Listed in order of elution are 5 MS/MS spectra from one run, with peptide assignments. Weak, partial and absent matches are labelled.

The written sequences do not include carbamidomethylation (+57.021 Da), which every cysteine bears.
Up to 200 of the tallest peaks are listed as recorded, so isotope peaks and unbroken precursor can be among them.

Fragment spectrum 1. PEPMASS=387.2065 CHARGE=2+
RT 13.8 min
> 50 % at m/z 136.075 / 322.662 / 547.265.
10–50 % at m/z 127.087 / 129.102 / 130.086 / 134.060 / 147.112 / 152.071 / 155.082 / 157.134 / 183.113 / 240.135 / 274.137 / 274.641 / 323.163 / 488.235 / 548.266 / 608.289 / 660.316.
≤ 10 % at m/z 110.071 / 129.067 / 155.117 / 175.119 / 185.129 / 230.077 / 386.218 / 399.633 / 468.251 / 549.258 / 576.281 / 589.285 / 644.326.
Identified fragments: y1-H2O 129.10, y1-NH3 130.09, y1 147.11, a2 157.13, b2 185.13, y4 488.24, y5 589.29, y6 660.32
Matches:
1) LATPEDK (0.85)
2) other (0.15)
Modifications: none
Neutral mass: 772.398 Da

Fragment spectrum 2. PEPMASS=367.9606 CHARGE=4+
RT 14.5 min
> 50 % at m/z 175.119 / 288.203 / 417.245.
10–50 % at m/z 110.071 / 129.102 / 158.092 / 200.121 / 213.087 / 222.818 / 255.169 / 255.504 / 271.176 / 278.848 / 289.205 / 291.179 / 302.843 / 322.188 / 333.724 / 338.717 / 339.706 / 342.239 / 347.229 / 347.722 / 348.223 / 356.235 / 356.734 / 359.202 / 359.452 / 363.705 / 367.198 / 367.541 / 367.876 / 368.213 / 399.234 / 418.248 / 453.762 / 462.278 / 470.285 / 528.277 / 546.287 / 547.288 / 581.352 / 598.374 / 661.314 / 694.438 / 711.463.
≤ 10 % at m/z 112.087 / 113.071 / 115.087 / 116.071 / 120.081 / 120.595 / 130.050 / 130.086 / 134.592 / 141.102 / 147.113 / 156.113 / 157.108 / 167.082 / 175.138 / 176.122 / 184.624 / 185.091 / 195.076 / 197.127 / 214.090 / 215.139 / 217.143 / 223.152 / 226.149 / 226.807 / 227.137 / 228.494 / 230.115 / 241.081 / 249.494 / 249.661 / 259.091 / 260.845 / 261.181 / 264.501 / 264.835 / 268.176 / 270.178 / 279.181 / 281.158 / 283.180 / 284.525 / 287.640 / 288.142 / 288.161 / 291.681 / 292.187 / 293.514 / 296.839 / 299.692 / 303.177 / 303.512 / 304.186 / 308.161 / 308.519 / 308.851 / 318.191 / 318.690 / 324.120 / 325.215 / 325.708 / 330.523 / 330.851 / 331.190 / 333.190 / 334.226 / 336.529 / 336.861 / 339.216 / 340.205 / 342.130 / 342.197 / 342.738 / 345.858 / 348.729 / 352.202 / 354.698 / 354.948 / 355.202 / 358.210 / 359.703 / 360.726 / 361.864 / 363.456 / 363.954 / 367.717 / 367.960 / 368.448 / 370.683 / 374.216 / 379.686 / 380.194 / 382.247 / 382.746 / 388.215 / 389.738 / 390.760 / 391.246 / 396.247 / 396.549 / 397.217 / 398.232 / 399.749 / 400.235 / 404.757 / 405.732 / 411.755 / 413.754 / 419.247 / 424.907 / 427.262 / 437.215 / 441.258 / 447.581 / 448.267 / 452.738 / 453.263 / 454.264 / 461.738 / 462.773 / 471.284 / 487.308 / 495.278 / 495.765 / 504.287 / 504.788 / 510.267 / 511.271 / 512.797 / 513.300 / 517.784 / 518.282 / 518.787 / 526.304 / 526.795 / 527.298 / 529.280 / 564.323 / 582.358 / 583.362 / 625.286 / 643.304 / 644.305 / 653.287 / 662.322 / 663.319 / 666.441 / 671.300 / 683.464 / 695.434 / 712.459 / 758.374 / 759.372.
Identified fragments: immonium R-NH3 112.09, b2 2+ 157.11, y1-NH3 158.09, y1 175.12, y1 13C 176.12, y3-H2O 2+ 200.12, y2-NH3 271.18, y2 288.20, y2 13C 289.21, b8 3+ 308.52, b8 3+ 13C 308.85, precursor-H2O 4+ 363.46, precursor-NH3 4+ 363.71, precursor-NH3 4+ 13C 363.95, precursor 4+ 367.96, y3-H2O 399.23, y3-H2O 13C 400.24, y3 417.25, y3 13C 418.25, y3 13C2 419.25, b8-NH3 2+ 453.76, b8-NH3 2+ 13C 454.26, b8 2+ 462.28, b9-NH3 2+ 518.28, b9-NH3 2+ 13C 518.79, b9 2+ 526.80, b9 2+ 13C 527.30, y4-H2O 528.28, y4-H2O 13C 529.28, y4 546.29, y4 13C 547.29
Matches:
1) RRIEGLTPEEIR (0.80)
2) other (0.20)
Neutral mass: 1467.813 Da

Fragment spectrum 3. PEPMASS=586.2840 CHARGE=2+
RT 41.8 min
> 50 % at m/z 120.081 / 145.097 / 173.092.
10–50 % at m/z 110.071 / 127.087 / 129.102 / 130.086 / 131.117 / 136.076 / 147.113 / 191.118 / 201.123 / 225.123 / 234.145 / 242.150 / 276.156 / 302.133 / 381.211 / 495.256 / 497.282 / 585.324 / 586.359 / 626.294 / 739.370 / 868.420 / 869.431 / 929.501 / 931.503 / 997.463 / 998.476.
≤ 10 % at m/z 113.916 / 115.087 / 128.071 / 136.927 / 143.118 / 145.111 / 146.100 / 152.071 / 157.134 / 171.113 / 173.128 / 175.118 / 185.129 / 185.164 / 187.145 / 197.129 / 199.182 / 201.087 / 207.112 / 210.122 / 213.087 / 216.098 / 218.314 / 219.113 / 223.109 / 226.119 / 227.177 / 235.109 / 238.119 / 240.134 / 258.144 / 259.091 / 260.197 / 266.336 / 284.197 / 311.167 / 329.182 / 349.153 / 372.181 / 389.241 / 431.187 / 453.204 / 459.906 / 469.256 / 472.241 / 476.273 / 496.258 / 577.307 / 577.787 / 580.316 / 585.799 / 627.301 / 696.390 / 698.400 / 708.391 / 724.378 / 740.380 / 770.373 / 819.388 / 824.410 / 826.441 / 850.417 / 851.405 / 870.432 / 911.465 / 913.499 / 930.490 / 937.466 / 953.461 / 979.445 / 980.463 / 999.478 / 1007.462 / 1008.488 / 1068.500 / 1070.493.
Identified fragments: none made
Matches: no reliable match
Neutral mass: 1170.553 Da

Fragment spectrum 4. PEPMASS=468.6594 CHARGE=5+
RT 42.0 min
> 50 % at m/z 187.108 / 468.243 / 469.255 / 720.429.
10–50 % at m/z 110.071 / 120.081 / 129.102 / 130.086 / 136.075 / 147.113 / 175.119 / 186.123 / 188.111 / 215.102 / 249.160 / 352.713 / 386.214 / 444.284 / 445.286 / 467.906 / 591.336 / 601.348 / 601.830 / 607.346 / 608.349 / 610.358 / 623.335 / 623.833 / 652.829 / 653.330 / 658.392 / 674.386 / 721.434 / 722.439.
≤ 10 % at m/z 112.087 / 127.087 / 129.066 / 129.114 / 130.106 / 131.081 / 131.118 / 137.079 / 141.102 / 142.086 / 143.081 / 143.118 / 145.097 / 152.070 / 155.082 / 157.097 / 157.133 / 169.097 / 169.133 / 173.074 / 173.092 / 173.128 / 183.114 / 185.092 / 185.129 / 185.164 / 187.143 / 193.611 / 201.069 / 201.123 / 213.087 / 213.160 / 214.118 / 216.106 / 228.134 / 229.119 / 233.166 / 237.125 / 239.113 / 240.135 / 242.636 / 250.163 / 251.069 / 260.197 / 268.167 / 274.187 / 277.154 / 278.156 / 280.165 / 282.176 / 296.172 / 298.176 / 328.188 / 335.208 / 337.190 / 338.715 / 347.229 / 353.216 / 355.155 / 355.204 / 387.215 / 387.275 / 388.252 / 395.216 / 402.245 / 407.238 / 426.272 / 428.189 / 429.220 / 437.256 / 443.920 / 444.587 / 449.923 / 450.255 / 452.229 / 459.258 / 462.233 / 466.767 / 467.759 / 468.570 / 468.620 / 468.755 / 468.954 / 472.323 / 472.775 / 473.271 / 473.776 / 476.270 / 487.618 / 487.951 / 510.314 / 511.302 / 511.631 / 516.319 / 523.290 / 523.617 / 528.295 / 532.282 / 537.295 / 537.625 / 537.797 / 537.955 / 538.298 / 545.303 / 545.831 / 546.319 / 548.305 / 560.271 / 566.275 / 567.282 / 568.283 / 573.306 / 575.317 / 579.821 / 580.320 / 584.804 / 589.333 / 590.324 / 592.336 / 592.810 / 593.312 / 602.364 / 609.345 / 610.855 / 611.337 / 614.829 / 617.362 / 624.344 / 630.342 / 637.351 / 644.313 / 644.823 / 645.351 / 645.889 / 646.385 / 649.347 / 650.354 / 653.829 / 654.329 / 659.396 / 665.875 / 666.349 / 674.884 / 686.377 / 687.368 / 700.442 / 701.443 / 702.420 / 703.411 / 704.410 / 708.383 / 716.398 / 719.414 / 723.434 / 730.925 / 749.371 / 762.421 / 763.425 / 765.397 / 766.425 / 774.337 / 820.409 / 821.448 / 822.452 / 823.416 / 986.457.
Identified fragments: immonium H 110.07, immonium R-NH3 112.09, immonium R 129.11, y1 175.12, a2 186.12, y4 2+ 193.61, b2 214.12, y4 386.21, y4 13C 387.22, y11 3+ 407.24, y12 3+ 449.92, y12 3+ 13C 450.26, b4 452.23, y13 3+ 487.62, y13 3+ 13C 487.95, y9 2+ 510.31, y14 3+ 511.30, y10 2+ 545.83, y11-H2O 2+ 601.35, y11 2+ 610.36, y11 2+ 13C 610.86, y12-NH3 2+ 665.88, y12 2+ 674.39, y12 2+ 13C 674.88, y13 2+ 730.93
Matches:
1) NVTHIDQALQEAHRVLKPGGR (0.55)
2) other (0.45)
Neutral mass: 2338.261 Da
Probably mixed in: DVLYPSLK, 2+, precursor 467.76. Ions: y1 147.11, b2 215.10, y2 260.20, b3 328.19, y3 347.23, y4 444.28, y5 607.35, y6 720.43

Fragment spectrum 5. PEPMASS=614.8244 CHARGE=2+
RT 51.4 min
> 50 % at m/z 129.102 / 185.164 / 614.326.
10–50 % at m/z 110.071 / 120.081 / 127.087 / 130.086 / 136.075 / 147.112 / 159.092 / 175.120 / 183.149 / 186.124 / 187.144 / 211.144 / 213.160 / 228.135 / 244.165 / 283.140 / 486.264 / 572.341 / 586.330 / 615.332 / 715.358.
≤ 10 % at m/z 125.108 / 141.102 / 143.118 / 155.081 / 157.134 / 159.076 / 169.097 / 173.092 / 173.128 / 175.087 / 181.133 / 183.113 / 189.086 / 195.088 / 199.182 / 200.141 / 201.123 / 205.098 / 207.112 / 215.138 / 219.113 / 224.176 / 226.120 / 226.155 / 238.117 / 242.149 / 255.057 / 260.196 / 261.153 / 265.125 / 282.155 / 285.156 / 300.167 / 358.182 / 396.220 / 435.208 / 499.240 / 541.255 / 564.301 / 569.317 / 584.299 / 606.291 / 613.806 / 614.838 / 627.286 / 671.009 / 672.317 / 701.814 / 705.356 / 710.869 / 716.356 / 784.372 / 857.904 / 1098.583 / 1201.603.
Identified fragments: none made
Matches: no peptide assigned
Neutral mass: 1227.634 Da

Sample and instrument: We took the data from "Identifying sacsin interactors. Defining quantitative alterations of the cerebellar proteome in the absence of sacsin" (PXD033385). Organisms in this study: Homo sapiens and Mus musculus. The sample: strain: C57BL/6; material: cerebellum; genotype: wild type; extract: whole tissue lysate (8 M urea); method: Orbitrap Exploris 480. For digestion, trypsin was used. Ions fragmented via HCD.